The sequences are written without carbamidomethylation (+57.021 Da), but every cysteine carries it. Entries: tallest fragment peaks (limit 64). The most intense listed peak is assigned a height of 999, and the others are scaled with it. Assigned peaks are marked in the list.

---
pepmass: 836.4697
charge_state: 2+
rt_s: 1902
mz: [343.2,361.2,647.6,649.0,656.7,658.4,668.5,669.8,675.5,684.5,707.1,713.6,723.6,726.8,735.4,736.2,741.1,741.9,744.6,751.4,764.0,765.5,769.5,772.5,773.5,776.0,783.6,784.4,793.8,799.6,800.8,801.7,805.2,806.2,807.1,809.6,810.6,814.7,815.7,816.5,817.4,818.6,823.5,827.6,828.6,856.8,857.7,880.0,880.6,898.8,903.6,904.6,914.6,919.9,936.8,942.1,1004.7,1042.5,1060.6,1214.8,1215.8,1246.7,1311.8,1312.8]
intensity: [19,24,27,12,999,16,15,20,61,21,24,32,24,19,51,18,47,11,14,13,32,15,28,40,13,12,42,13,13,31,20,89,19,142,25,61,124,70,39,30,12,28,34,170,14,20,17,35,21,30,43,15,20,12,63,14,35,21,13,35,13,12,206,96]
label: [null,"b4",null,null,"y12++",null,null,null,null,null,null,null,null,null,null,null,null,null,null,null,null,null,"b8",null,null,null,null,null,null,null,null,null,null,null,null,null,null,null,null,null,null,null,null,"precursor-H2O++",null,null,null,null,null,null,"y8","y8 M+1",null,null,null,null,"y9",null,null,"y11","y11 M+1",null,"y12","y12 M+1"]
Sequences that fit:
#1 TTGTPPLTGTQLMLLK (confidence 0.90)
Mods: none
Theoretical neutral mass: 1670.9277 Da
Mass error: -1.7 ppm
Matched intensity: 50%
Bonds covered: 4 of 15
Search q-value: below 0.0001
Residues whose order the peaks leave open: T1-T4, P6-L7, G9-K16

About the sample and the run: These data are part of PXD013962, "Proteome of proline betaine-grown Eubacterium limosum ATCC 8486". The sample material stems from Eubacterium limosum. Experimental condition: strain: ATCC 8486; material: cells; medium: defined medium with 50 mM proline betaine; treatment: growth substrate proline betaine. Digestion was done with trypsin. Recorded on Orbitrap Fusion. Low-resolution MS/MS; allow 0.5 m/z on fragment masses.